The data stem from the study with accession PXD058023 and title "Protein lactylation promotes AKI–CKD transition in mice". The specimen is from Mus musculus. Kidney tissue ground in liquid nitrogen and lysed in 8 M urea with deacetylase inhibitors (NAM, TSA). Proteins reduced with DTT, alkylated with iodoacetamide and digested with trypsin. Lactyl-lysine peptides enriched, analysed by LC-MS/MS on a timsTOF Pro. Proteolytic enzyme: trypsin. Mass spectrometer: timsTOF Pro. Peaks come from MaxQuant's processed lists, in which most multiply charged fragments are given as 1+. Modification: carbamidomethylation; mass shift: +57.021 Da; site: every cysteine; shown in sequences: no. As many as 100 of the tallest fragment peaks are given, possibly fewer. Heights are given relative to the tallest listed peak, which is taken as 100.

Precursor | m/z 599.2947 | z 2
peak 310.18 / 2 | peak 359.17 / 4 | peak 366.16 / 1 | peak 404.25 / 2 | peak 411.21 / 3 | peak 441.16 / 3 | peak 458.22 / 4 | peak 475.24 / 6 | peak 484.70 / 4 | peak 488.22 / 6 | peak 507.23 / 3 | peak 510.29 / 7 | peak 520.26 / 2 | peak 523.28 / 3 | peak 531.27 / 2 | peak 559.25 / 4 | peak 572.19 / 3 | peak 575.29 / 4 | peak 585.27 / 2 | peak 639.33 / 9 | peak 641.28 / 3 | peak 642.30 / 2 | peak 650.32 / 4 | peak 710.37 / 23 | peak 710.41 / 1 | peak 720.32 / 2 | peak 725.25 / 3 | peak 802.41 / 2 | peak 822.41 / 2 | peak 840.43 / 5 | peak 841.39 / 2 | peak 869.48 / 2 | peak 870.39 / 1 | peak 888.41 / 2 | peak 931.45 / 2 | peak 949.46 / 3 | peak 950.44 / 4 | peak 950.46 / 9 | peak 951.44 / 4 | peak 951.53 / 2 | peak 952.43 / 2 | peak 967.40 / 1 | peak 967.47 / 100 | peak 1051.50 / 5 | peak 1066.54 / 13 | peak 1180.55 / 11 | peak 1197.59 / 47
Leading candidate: MVQEAEK(lac)YK
How sure: 90%
Other candidates: none found
Modifications: lactylation on K7; Error: +0.1 ppm; Bond coverage: 7 of 8; Species: Mus musculus; Neutral mass: 1196.575 Da
Peaks accounted for: 967.47 [y7] | 710.37 [y5] | 1066.54 [y8] | 639.33 [y4] | 510.29 [y3] | 475.24 [y7-H2O++] | 488.22 [b4] | 359.17 [b3] | 951.44 [y7-NH3 13C] | 559.25 [b5] | 950.44 [y7-NH3] | 949.46 [y7-H2O] | 411.21 [y6-H2O++] | 888.41 [b7] | 310.18 [y2] | 870.39 [b7-H2O]